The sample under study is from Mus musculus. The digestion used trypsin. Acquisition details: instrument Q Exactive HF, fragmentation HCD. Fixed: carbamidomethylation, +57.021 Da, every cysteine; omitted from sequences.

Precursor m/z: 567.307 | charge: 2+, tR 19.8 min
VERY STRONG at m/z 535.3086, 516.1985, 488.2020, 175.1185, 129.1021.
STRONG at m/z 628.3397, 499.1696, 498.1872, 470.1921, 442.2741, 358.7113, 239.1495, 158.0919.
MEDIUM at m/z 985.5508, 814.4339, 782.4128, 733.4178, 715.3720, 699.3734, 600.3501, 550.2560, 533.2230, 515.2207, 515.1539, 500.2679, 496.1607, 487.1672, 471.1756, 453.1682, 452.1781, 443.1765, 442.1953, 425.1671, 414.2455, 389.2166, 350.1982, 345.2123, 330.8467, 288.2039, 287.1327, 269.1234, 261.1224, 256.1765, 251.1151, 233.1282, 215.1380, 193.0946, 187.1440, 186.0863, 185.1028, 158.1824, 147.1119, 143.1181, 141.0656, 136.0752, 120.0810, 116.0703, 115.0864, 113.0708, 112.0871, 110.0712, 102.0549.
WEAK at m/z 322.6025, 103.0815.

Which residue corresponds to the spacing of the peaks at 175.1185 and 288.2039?
The peaks are 113.0854 apart, matching leucine or isoleucine (L/I) with residue mass 113.0841.

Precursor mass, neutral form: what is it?
It is 1132.599 Da, since (m/z − 1.00728) × 2 gives that value.

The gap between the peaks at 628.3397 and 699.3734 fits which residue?
Here the gap is 71.0337, a match for alanine (A) with its residue mass of 71.0371.

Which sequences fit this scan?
{"VRVSADAM[Oxidation]LR": 0.99}

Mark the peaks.
immonium R-NH3 = 112.0871; y1-NH3+ = 158.0919; y1+ = 175.1185; b2-NH3+ = 239.1495; b2+ = 256.1765; y2+ = 288.2039; b7++ = 350.1982; b4+ = 442.2741; prec-CH4SO++ = 535.3086; b6+ = 628.3397; b7+ = 699.3734; y7-CH4SO+ = 715.3720; b8-CH4SO+ = 782.4128

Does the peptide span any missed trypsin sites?
n = 1; after R2.

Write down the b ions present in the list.
b2, b4, b6 and b7.